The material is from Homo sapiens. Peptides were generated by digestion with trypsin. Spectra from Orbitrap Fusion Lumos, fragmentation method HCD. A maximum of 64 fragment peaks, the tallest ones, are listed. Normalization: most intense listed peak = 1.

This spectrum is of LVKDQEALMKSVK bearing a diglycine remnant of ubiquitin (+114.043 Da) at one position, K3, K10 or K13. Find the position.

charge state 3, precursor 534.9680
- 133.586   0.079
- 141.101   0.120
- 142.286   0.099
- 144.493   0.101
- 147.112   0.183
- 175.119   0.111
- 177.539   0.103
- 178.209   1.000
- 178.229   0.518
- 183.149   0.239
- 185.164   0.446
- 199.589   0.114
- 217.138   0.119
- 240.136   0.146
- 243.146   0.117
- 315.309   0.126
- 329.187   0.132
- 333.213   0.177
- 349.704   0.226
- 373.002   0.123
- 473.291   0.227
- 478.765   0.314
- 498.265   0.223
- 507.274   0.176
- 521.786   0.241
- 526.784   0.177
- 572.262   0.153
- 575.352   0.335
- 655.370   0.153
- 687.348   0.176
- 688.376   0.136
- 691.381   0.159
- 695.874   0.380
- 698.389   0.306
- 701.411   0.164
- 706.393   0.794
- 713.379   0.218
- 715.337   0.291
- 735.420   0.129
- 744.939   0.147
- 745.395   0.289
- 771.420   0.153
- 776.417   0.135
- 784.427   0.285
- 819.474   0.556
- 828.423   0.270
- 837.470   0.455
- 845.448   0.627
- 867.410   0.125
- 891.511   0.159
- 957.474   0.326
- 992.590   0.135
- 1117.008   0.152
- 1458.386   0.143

site: K10 | peptide: LVKDQEALMK[+114.0429]SVK. A modification at K10 accounts for y1 at 147.112 and y3 at 333.213, whereas one at K13 does not. Ion evidence (y4 at 575.352, y5 at 706.393 and y6 at 819.474) fits K10, not K3.

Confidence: probable
Matched peaks:
- y1, 147.112
- y3, 333.213
- y4, 575.352
- y5, 706.393
- y6, 819.474
- y11++, 695.874
- y12++, 745.395
- b6, 713.379
- b7, 784.427
- y5-H2O, 688.376
- y11-NH3++, 687.348
- a2, 185.164